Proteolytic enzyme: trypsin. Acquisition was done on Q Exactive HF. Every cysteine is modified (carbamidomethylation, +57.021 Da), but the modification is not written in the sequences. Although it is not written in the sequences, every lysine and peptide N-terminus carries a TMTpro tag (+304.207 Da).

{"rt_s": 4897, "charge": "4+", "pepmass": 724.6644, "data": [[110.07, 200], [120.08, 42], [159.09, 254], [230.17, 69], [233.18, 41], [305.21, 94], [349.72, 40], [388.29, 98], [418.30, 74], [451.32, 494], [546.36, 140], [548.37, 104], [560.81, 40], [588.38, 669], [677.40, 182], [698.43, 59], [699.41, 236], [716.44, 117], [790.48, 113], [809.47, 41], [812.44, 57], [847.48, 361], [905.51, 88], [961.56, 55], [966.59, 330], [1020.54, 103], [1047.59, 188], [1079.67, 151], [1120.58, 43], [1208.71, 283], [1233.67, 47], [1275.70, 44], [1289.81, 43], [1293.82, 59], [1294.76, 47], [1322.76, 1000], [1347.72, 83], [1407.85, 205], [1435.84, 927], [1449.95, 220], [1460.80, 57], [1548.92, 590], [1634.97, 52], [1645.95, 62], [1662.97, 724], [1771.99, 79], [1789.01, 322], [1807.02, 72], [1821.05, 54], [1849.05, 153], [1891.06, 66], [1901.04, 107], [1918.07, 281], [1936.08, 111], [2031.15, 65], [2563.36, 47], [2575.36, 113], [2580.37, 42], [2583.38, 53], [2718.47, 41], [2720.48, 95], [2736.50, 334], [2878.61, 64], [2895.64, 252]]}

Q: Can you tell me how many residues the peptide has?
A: 16 residues long.

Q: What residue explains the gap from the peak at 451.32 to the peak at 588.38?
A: A gap of 137.06 fits histidine (H), residue mass 137.06.

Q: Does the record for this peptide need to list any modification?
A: Nope.

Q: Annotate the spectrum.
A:
y1 +K	451.32
y2 +H	588.38
y3 +Q	716.44
y4 +M	847.48
y6 +SI	1047.59
y7 +W	1233.67
y8 +N	1347.72
y9 +L	1460.80
b3 +KND	966.59
b4 +I	1079.67
b5 +E	1208.71
b6 +N	1322.76
b7 +I	1435.84
b8 +L	1548.92
b9 +N	1662.97
b10 +W	1849.05
b11 +S	1936.08
y3-18	698.43
y3-17	699.41
b9-17	1645.95
b11-18	1918.07
b12-18	2031.15
a6	1294.76
a7	1407.85
a9	1634.97
a10	1821.05
precursor	2895.64
Imm-H	110.07
Imm-W	159.09
whole tag	305.21

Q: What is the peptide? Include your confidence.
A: KNDIENILNWSIMQHK
Assignment confidence: high
Other candidates: -

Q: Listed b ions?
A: b3, b4, b5, b6, b7, b8, b9, b10 and b11.

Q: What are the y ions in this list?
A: y1, y2, y3, y4, y6, y7, y8 and y9.

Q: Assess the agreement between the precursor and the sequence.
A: The expected m/z is 724.6637, making the error +0.9 ppm.

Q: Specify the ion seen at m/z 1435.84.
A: The ion observed at m/z 1435.84 is b7. It represents the first 7 residues (KNDIENI), charge 1+.